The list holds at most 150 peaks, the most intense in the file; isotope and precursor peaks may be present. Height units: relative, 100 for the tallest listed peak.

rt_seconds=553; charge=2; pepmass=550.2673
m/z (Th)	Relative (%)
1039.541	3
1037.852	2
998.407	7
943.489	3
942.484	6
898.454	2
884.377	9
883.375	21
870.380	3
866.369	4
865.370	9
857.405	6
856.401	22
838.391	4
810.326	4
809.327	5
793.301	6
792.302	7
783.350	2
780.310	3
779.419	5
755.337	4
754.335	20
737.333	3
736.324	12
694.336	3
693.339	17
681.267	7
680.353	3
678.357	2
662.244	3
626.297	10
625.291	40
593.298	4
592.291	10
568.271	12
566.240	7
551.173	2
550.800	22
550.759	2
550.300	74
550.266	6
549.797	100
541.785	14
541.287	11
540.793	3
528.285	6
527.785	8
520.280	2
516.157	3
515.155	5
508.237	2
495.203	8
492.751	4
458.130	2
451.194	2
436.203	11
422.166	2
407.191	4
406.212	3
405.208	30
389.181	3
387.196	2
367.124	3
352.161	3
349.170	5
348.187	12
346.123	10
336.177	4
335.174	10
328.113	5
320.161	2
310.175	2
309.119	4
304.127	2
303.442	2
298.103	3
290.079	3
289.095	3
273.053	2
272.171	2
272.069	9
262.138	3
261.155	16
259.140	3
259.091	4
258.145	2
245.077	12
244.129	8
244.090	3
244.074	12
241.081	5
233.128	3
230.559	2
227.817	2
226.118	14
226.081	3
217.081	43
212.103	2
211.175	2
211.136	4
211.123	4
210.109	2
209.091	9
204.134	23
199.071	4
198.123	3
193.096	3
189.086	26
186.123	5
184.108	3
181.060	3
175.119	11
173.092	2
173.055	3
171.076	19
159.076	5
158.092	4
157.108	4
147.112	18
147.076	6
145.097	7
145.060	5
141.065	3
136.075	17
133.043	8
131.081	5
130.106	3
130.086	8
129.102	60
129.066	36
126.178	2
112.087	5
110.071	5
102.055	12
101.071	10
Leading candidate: DKYTGVSSDK
Chance of being right: 99%
Could also be: -
PTMs: none
Calculated mass: 1098.5193 Da
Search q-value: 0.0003
Neutral mass: 1098.520 Da
Residues whose order the peaks leave open: G5-V6
Interpreted peaks: y1-H2O at 129.102; y1-NH3 at 130.086; y1-H2O iso1 at 130.106; immonium Y at 136.075; y1 at 147.112; b2-H2O at 226.118; b2 at 244.129; y2 at 262.138; y3 at 349.170; b3-H2O at 389.181; b3 at 407.191; y4 at 436.203; y9²⁺ at 492.751; b4 at 508.237; p²⁺ at 550.266; y6 at 592.291; y6 iso1 at 593.298; y7 at 693.339; b8 at 838.391; y8 at 856.401; y8 iso1 at 857.405

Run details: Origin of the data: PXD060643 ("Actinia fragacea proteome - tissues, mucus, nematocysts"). Sample source (organism): Actinia fragacea. Digestion protease: trypsin. These spectra were measured on Q Exactive HF.